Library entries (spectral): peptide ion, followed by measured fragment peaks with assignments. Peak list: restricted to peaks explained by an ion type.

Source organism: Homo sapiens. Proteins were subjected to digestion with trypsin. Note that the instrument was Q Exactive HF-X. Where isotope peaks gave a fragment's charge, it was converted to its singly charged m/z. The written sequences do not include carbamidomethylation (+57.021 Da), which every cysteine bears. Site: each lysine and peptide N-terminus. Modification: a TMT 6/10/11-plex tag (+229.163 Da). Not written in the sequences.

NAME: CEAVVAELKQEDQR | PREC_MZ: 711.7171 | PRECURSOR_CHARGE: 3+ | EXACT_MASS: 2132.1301
# Product m/z	Relative	assignment
101.07	4	Imm-Q
102.06	4	Imm-E
112.09	4	Imm-R-NH3
157.11	3	y1-H2O
158.09	4	y1-NH3
175.12	22	y1
230.17	57	cleaved tag
285.17	5	y2-H2O
286.15	10	y2-NH3
303.18	100	y2
362.21	7	a1
390.20	10	b1
418.21	3	y3
491.25	5	a2
519.24	15	b2
573.33	5	y7++
590.28	22	b3
661.36	3	a4
689.35	25	b4
788.42	12	b5
859.46	8	b6
1101.59	3	b8
1274.69	3	y8
1345.73	6	y9
1430.84	3	a9
1444.80	4	y10
1458.85	6	b9
1614.91	3	y12
1687.95	4	a11
1715.94	4	b11
1830.97	30	b12
Chance of being right: 0.99

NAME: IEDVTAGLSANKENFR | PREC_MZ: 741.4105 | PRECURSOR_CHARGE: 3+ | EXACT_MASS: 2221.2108
# Product m/z	Relative	assignment
112.09	4	Imm-R-NH3
120.08	7	Imm-F
158.09	6	y1-NH3
175.12	34	y1
230.17	100	cleaved tag
315.26	15	a1
322.19	4	y2
343.26	15	b1
419.20	4	y3-NH3
436.23	11	y3
444.30	4	a2
472.30	9	b2
587.33	40	b3
686.39	13	b4
769.43	7	b5-H2O
787.44	13	b5
840.47	6	b6-H2O
858.48	6	b6
915.50	18	b7
1036.58	5	y6
1107.61	6	y7
1194.64	13	y8
1307.73	8	y9
1364.75	12	y10
1435.79	11	y11
1536.84	18	y12
1635.91	16	y13
1750.93	5	y14
1879.98	11	y15
2222.22	94	p
Chance of being right: 0.99

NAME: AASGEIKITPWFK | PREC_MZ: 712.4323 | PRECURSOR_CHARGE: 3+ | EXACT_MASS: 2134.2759
# Product m/z	Relative	assignment
120.08	12	Imm-F
230.17	100	cleaved tag
273.21	8	a1
301.21	13	b1
372.25	8	b2
376.28	26	y1
523.35	15	y2
645.34	15	b5
709.43	6	y3
758.43	6	b6
806.48	15	y4
907.53	10	y5
1087.69	6	a7
1115.69	32	b7
1200.78	7	a8
1228.77	14	b8
1329.82	15	b9
Chance of being right: 0.99

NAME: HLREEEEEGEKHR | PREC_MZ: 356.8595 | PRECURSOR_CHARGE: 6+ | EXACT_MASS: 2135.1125
# Product m/z	Relative	assignment
102.06	77	Imm-E
110.07	46	Imm-H
112.09	6	Imm-R-NH3
156.59	14	y2++
158.09	7	y1-NH3
175.12	54	y1
184.12	9	b1++
230.17	100	cleaved tag
310.20	6	b3-NH3++
312.18	22	y2
318.71	6	b3++
367.23	14	b1
483.77	7	y6-H2O++
528.28	3	internal LREE
567.79	3	b7-H2O++
669.44	26	y3
765.46	6	b4
780.47	9	y4-H2O
798.48	10	y4
837.49	3	y5-H2O
855.50	25	y5
866.51	29	a5
894.50	54	b5
984.54	5	y6
995.55	40	a6
1005.53	17	b6-H2O
1023.54	66	b6
1124.59	22	a7
1134.57	4	b7-H2O
1152.59	32	b7
Chance of being right: 0.99

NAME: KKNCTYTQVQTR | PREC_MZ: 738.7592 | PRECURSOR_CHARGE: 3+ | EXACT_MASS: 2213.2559
# Product m/z	Relative	assignment
101.07	8	Imm-Q
112.09	8	Imm-R-NH3
158.09	12	y1-NH3
175.12	46	y1
230.17	58	cleaved tag
259.14	10	y2-NH3
276.17	8	y2
404.23	7	y3
503.29	6	y4
587.43	9	b1
631.35	7	y5
895.46	10	y7
944.69	6	b2
1058.73	12	b3
1156.54	7	y9
1190.77	15	a4
1218.76	6	b4
1270.59	10	y10
1291.82	13	a5
1319.81	11	b5
1454.88	13	a6
1482.87	25	b6
1583.92	41	b7
1627.84	9	y11
1683.99	37	a8
1693.97	13	b8-H2O
1711.98	100	b8
1811.05	21	b9
Chance of being right: 0.99

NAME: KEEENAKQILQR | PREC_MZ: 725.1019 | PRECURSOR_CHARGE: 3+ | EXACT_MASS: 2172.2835
# Product m/z	Relative	assignment
112.09	1	Imm-R-NH3
158.09	1	y1-NH3
175.12	10	y1
230.17	14	cleaved tag
416.26	1	y3
587.43	1	b1
845.51	2	b3
974.56	2	b4
1088.60	2	b5
1199.75	2	y8
1328.79	2	y9
1457.83	2	y10
1516.90	2	b7
1586.88	1	y11
1616.96	2	a8
1644.96	7	b8
1730.05	2	a9
1758.04	6	b9
1871.13	4	b10
1999.18	2	b11
2173.30	100	p
Chance of being right: 0.99